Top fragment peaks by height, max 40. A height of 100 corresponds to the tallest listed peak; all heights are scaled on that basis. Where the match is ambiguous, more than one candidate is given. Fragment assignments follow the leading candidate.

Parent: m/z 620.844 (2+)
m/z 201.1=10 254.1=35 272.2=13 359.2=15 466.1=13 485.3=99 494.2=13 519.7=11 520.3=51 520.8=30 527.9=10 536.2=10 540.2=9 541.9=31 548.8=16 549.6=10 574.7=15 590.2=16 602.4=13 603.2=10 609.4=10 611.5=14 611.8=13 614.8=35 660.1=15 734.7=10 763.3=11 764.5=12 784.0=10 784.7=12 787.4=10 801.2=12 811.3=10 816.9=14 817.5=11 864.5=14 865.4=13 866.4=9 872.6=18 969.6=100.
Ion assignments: 359.2 y3+, 801.2 y7+, 872.6 y8+, 969.6 y9+, 485.3 y9++, 541.9 y10++, 272.2 b3+, 811.3 b8+, 254.1 b3-H2O+, 864.5 b9-H2O+, 611.8 prec-H2O++
Possible identities:
1) ASLPAEELAALR (near certain)
Mods: none; Molecular formula: C54H93N15O18; Bonds covered: 6 of 11; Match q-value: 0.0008; Species: Prymnesium parvum; Stretches of unproven order: A1-S2, E6-L8, A10-R12

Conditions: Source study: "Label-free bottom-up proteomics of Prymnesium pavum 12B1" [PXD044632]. Taxon: Prymnesium parvum. Experimental condition: strain: 12B1; material: lyophilized cell pellet; extract: tryptic peptides (urea/SDS lysate). Enzyme: trypsin. Fragmentation was carried out by CID, with Orbitrap Fusion as the instrument. Low-resolution MS/MS; allow 0.5 m/z on fragment masses.